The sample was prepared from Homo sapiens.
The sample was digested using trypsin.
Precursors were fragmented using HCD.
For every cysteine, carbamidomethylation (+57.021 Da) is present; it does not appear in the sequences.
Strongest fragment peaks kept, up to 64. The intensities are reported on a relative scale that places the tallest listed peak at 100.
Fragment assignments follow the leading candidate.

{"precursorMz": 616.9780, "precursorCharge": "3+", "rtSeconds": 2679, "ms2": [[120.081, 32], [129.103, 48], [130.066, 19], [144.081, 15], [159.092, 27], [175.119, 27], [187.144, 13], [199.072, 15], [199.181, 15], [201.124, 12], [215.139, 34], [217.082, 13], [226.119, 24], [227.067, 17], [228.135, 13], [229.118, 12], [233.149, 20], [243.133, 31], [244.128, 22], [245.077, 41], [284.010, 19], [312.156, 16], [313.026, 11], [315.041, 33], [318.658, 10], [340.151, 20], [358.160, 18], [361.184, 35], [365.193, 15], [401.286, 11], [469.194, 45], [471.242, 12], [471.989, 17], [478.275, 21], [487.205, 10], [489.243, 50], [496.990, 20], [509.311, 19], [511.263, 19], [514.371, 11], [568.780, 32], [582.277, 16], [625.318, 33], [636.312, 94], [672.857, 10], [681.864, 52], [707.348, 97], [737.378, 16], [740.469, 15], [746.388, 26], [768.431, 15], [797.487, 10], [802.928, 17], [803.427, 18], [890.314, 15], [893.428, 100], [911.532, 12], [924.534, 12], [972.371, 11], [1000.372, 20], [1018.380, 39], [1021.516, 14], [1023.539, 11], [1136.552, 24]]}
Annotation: 175.119 = y1 +R; 361.184 = y3 +GE; 489.243 = y4 +Q; 636.312 = y5 +F; 318.658 = y5 2+; 707.348 = y6 +A; 893.428 = y7 +W; 1021.516 = y8 +K; 511.263 = y8 2+; 1136.552 = y9 +N[Deamidated]; 568.780 = y9 2+; 625.318 = y10 2+ +I; 681.864 = y11 2+ +L; 746.388 = y12 2+ +E; 802.928 = y13 2+ +L; 245.077 = b2 +ED; 358.160 = b3 +L; 487.205 = b4 +E; 672.857 = y11-H2O 2+; 737.378 = y12-H2O 2+; 227.067 = b2-H2O; 340.151 = b3-H2O; 469.194 = b4-H2O; 582.277 = b5-H2O; 217.082 = a2; 201.124 = internal DL-CO; 215.139 = internal LE-CO; 229.118 = internal DL; 243.133 = internal LE; 244.128 = internal N[Deamidated]K; 120.081 = imm F; 159.092 = imm W; 803.427 = y13 2+ 13C
Leading candidate: EDLELIN[Deamidated]KWAFQGER (99%)
Formula: C83H125N21O27 | Bonds covered: 12 of 14 | Precursor neutral mass: 1847.912 Da | Stretches of unproven order: E1-D2, G13-E14